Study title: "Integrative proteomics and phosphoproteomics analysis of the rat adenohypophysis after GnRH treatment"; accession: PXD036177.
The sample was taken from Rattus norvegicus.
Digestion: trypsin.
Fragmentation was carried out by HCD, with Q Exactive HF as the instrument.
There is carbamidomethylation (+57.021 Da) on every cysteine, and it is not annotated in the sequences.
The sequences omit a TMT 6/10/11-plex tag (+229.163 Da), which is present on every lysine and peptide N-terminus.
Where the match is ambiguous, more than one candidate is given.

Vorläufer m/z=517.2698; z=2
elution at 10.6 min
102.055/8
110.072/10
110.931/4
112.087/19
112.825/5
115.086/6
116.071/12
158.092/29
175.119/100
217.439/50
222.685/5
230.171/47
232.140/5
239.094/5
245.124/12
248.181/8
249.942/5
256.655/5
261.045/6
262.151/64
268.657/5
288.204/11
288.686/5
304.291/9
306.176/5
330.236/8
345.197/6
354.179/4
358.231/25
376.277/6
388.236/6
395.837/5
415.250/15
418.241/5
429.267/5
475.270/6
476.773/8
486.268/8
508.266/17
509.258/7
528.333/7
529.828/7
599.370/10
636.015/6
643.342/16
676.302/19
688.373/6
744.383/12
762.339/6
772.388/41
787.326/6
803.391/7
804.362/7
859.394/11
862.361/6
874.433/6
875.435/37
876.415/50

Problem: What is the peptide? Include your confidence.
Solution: QGPMESR
Probability correct: 90%

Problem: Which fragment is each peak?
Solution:
  102.06 imm E
  112.09 imm R-NH3
  158.09 y1-NH3+
  175.12 y1+
  230.17 intact tag
  245.12 y2-NH3+
  262.15 y2+
  330.24 a1+
  358.23 b1+
  415.25 b2+
  508.27 precursor-H2O++
  643.34 b4+
  676.30 y6+
  772.39 b5+

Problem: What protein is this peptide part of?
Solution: Oxysterol-binding protein (Osbpl10, F1LWM8), residues 695 to 701.

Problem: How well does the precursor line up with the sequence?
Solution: The calculated m/z comes out at 517.2685, for an error of +2.4 ppm.

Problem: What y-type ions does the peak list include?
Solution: y1, y2 and y6.

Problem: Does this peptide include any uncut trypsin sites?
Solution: Count: 0.